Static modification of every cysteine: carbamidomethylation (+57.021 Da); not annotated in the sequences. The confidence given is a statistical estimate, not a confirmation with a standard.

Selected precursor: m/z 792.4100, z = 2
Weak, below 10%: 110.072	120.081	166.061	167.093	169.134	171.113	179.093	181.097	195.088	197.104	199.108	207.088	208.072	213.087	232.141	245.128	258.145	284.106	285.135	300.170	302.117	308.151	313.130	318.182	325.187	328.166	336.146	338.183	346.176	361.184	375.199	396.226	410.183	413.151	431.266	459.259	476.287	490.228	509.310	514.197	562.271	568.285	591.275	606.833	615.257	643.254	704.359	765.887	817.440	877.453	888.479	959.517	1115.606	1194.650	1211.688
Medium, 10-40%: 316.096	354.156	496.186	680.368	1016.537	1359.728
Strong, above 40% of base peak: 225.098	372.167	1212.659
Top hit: SHFPVGAALLTQ(deam)EGR (near certain)
Modified residues: deamidation on Q12
Chemical formula: C70H110N20O22
Monoisotopic mass: 1582.8104 Da
Matched intensity: 74%
Cleavages seen: 12 of 14
Protein: Cytidine deaminase (CDA, P32320)
Organism: Homo sapiens
Observed mass: 1582.805 Da
Ions assigned:
232.14	y2+
361.18	y3+
490.23	y4+
591.28	y5+
704.36	y6+
817.44	y7+
888.48	y8+
959.52	y9+
1016.54	y10+
1115.61	y11+
1212.66	y12+
606.83	y12++
1359.73	y13+
680.37	y13++
225.10	b2+
372.17	b3+
568.29	b5+
1194.65	y12-H2O+
207.09	b2-H2O+
354.16	b3-H2O+
197.10	a2+
245.13	FP internal
285.14	HF internal
325.19	PVGA internal
396.23	PVGAA internal
509.31	PVGAAL internal
110.07	imm H
120.08	imm F

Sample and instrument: In terms of species, the sample is from Homo sapiens. Fragmentation technique: HCD.